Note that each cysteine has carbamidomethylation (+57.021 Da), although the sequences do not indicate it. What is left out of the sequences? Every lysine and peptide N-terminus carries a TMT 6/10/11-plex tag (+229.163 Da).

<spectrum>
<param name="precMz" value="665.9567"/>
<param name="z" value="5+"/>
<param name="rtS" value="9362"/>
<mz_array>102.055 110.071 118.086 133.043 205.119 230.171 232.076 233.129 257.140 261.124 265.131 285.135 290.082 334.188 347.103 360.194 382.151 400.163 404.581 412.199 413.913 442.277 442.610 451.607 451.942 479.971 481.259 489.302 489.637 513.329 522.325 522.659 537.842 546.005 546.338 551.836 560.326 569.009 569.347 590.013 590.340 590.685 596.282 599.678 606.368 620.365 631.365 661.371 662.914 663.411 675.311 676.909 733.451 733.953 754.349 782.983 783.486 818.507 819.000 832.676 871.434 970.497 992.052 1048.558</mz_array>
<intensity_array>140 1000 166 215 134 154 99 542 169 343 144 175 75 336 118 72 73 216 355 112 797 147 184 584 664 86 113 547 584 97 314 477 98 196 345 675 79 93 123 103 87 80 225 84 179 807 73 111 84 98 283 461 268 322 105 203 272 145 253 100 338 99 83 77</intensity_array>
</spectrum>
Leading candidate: TTQANKHIIVACEGNPYVPVHFDASV 0.99
Modifications: only the fixed ones; Chemical formula: C143[13C]8H235N37[15N]2O43S; Error: +4.2 ppm; Bonds covered: 14 of 25; Protein match: Ribonuclease pancreatic (RNASE1, P61823); Taxon: Bos taurus; Measured neutral mass: 3324.747 Da; Order not fixed by the main ion series: T1-Q3, N5-K6, C12-G14, N15-Y17, P19-V20, H21-A24
What each peak is: y1 at 118.09, y2 at 205.12, y6 at 675.31, y8 at 871.43, y9 at 970.50, b3 at 560.33, b4 at 631.37, b6++ at 551.84, b7++ at 620.37, b7+++ at 413.91, b8++ at 676.91, b8+++ at 451.61, b9++ at 733.45, b9+++ at 489.30, b10++ at 782.98, b10+++ at 522.33, b11++ at 818.51, b11+++ at 546.01, b14+++ at 661.37, int AC at 232.08, int PY-CO at 233.13, int HF-CO at 257.14, int PY at 261.12, int HF at 285.14, int CE at 290.08, int PVH at 334.19, int CEG at 347.10, int PYV at 360.19, int HFD at 400.16, int PVHF at 481.26, int PVHFD at 596.28, Imm-E at 102.06, Imm-H at 110.07, Imm-C(cam) at 133.04, whole tag at 230.17, b8+++ isotope at 451.94, b9+++ isotope at 489.64, b10+++ isotope at 522.66, b11+++ isotope at 546.34, b9++ isotope at 733.95, b10++ isotope at 783.49

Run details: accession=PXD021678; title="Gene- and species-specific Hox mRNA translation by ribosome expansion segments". Sample from Mus musculus. The sample: strain: C3H/10T1/2; material: cell lysate; extract: 4xS1m aptamer RNA pulldown, RNase A eluate. Protease used: trypsin. Instrument: LTQ Orbitrap Elite (fragmentation by HCD).